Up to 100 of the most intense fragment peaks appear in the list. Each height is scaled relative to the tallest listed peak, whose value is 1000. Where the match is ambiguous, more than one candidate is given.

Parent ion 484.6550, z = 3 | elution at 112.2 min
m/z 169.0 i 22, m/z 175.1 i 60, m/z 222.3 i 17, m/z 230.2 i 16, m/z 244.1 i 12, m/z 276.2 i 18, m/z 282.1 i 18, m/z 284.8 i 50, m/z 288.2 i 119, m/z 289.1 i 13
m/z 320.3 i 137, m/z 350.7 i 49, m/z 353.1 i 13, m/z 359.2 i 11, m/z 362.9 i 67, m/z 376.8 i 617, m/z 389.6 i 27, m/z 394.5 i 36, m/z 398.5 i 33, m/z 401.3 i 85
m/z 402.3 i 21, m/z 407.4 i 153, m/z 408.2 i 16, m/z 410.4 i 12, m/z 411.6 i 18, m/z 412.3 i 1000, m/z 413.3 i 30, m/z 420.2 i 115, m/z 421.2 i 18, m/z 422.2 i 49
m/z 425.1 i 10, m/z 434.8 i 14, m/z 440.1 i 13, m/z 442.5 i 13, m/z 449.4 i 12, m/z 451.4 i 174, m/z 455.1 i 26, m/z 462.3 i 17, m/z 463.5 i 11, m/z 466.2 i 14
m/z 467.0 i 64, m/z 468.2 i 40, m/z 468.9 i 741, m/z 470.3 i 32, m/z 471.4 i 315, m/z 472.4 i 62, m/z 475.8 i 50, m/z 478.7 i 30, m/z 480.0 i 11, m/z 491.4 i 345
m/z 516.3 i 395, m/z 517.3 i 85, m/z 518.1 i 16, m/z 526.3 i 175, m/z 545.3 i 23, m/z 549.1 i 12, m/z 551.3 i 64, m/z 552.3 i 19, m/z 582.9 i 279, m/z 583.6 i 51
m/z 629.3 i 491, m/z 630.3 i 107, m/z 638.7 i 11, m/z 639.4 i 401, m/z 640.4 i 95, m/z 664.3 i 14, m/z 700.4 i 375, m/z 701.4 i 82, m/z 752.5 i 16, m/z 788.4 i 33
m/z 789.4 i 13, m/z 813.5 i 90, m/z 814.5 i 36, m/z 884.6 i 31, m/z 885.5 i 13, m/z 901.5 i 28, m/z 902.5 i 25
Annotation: 175.1 is y1 +R, 288.2 is y2 +L, 401.3 is y3 +L, 516.3 is y4 +D, 629.3 is y5 +L, 700.4 is y6 +A, 350.7 is y6^2+, 813.5 is y7 +I, 407.4 is y7^2+, 884.6 is y8 +A, 491.4 is y9^2+ +P, 471.4 is b2 +K(+229.16)L, 284.8 is b3^2+ +P, 320.3 is b4^2+ +A, 376.8 is b5^2+ +I, 412.3 is b6^2+ +A, 468.9 is b7^2+ +L, 526.3 is b8^2+ +D, 582.9 is b9^2+ +L, 639.4 is b4 or b10^2+, 402.3 is y3 M+1, 472.4 is b2 M+1, 517.3 is y4 M+1, 630.3 is y5 M+1, 701.4 is y6 M+1, 814.5 is y7 M+1, 885.5 is y8 M+1
Peptide: K(+229.16)LPAIALDLLR
Match confidence: 95%
Modifications: a TMT 6/10/11-plex tag on K1
Chemical formula: C65[13C]4H123N16[15N]O16
Calculated mass: 1450.9438 Da
Precursor mass error: -0.5 ppm
Species: Homo sapiens

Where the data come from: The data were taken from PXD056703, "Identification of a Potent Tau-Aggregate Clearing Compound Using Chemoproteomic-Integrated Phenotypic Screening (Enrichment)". Species sampled: Homo sapiens. Experimental condition: strain: SH-SY5Y; material: cell lysate; extract: streptavidin enrichment of probe-labelled proteins. Proteolysis was carried out with trypsin. Setup: Orbitrap Fusion Lumos, CID. MS2 resolution: low (0.5 m/z tolerance).